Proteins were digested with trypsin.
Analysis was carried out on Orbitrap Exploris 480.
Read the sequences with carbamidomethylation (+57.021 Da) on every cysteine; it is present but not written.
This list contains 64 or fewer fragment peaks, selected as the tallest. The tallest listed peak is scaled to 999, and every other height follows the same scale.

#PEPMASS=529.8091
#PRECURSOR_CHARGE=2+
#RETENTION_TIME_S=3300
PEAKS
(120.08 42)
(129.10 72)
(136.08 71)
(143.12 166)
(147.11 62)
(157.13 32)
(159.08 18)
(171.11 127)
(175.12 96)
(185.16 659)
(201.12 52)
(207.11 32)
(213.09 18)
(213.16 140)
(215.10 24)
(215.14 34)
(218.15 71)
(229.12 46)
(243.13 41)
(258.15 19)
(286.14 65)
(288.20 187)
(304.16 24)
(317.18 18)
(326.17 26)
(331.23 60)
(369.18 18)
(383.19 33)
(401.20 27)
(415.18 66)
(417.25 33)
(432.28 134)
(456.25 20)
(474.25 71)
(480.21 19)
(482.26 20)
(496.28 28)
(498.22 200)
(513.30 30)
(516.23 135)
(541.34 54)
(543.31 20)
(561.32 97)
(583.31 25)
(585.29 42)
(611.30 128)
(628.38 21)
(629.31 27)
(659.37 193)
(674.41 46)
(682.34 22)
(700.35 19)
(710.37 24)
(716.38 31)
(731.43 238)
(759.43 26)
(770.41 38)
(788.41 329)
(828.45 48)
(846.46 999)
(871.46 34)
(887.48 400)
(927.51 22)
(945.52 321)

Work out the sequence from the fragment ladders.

From precursor m/z 529.8091 and charge 2+, the neutral mass comes to 1057.604 Da.

y-ion series, C-terminus onward, starting at 19.018 (water plus a proton):
y1 147.11: +128.09 = K
y2 218.15: +71.04 = A
y3 331.23: +113.08 = L/I
y4 432.28: +101.05 = T
y5 561.32: +129.04 = E
y6 674.41: +113.09 = L/I
y7 731.43: +57.02 = G
y8 846.46: +115.03 = D
y9 945.52: +99.06 = V
Going from the last y ion to the whole peptide (MH+): 113.09 = L/I

The matching peptide is IVDGLETIAK; 1057.602 Da is its calculated mass. The masses do not tell L from I, so that choice is not read from the ladders.

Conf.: firm
Assignments:
  846.46 y8
  185.16 a2
  945.52 y9
  731.43 y7
  143.12 int(GL-CO)
  213.16 b2
  432.28 y4
  171.11 int(GL)
  561.32 y5
  129.10 y1-H2O
  218.15 y2
  415.18 int(DGLE)
  286.14 int(DGL)
  147.11 y1
  331.23 y3
  201.12 y2-NH3
  828.45 y8-H2O
  674.41 y6
  243.13 int(LE)
  215.14 int(TI)
  401.20 int(GLET)
  215.10 int(VD)
  710.37 b7-H2O
  927.51 y9-H2O
  543.31 y5-H2O